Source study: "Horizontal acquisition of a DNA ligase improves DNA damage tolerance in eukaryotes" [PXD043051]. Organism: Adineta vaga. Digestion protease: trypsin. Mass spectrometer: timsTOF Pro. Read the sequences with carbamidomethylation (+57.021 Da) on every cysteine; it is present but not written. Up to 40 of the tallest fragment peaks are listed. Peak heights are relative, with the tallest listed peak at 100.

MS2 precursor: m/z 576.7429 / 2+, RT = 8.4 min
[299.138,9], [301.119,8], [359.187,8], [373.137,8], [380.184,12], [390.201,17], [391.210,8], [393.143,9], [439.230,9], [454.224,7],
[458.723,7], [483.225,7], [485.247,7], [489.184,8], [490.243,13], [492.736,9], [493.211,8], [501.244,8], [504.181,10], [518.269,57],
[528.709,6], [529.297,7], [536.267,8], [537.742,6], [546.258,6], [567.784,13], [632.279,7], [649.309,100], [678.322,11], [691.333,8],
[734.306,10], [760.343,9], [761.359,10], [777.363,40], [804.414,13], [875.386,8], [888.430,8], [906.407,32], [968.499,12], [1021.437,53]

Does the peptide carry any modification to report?
None.

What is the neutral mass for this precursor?
Take the m/z, subtract 1.00728, multiply what remains by 2, and you get 1151.471 Da.

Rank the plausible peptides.
MDEQMQQSR - firm, 99%

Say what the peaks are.
373.14 -> internal DEQ; 380.18 -> y6-H2O++; 501.24 -> y4-NH3+; 504.18 -> b4+; 518.27 -> y4+; 632.28 -> y5-NH3+; 649.31 -> y5+; 760.34 -> y6-NH3+; 777.36 -> y6+; 906.41 -> y7+; 1021.44 -> y8+

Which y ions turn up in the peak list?
y4, y5, y6, y7 and y8.

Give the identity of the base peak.
It is y5+ at m/z 649.309: the last 5 residues (MQQSR), charge 1+.

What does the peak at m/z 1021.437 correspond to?
m/z 1021.437 is identified as y8+, representing the last 8 residues (DEQMQQSR), charge 1+.

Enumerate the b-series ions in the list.
b4.